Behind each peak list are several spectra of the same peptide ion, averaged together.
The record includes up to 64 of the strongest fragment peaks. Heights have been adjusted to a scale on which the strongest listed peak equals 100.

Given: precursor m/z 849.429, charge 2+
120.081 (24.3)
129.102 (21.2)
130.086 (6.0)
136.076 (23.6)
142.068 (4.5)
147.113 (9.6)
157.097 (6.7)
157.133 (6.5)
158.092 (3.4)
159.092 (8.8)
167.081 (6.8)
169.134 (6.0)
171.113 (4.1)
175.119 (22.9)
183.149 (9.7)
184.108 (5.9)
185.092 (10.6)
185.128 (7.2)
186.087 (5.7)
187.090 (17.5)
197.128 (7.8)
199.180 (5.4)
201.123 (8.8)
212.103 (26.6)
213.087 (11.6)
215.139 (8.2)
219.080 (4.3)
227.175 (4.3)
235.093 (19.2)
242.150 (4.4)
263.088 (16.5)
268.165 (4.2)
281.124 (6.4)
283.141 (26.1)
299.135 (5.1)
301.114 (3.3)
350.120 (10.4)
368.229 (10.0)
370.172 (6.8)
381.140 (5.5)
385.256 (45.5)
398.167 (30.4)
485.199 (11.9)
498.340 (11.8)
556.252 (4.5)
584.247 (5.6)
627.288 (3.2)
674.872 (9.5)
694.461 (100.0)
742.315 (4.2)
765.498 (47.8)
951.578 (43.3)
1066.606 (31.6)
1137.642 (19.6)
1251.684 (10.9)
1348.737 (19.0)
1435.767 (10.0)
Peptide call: MMSPNADWAPVLPIR
Confidence: 0.99
Runners-up: nothing close
Modifications: none
Molecular formula: C76H120N20O20S2
Theoretical neutral mass: 1696.8429 Da
Matched intensity: 75%
Protein match: Cell division protein FtsP (ftsP, P26648)
Fragment assignments:
694.461  y6
765.498  y7
385.256  y3
951.578  y8
1066.606  y9
398.167  internal PNAD
212.103  internal PN
283.141  internal PNA
175.119  y1
1137.642  y10
235.093  a2
1348.737  y12
263.088  b2
498.340  y4
1251.684  y11
185.092  internal SP
350.120  b3
368.229  y3-17
1435.767  y13
674.872  y12^2
159.092  Imm-W
197.128  internal PV
167.081  internal SP-18
370.172  internal SPNA
157.097  internal SP-28
281.124  internal SPN-18
169.134  internal PV-28
184.108  internal PN-28
186.087  internal NA
584.247  internal PNADW
299.135  internal SPN
219.080  internal MS
268.165  internal APV
158.092  y1-17
301.114  internal NAD

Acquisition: Material from Escherichia coli was analysed. The fragmentation method was HCD.